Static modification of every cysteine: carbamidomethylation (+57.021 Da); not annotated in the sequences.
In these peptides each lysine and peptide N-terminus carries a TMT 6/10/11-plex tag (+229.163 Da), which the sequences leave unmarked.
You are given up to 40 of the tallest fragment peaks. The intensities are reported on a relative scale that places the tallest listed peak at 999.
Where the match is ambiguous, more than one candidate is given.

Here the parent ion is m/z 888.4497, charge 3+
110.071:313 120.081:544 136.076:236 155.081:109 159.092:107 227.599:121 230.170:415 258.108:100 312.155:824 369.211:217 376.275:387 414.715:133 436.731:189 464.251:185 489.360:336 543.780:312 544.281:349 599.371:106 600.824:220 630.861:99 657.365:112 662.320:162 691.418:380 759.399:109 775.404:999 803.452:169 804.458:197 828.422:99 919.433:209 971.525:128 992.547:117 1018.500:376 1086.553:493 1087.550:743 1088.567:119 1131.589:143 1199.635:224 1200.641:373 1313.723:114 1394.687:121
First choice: LQQCCVLFDFMDSVSDLK
Probability: 99%
Close rivals: none
Modifications: only the fixed ones; Theoretical neutral mass: 2662.3211 Da; Matched intensity: 29%; Taxon: Mus musculus; Precursor neutral mass: 2662.327 Da; Stretches of unproven order: L1-Q3, F8-M11, D12-V14, S15-D16
Matched peaks:
imm F: 120.081
whole tag: 230.170
y1: 376.275
y2: 489.360
b3: 599.371
y4: 691.418
b4: 759.399
b5: 919.433
y7: 992.547
b6: 1018.500
b7: 1131.589

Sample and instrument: Derived from Mus musculus. The sample: strain: C57BL/6N; sex: male and female mixed in TMT set. Proteins were cut into peptides with trypsin. These are HCD spectra acquired on Orbitrap Exploris 240.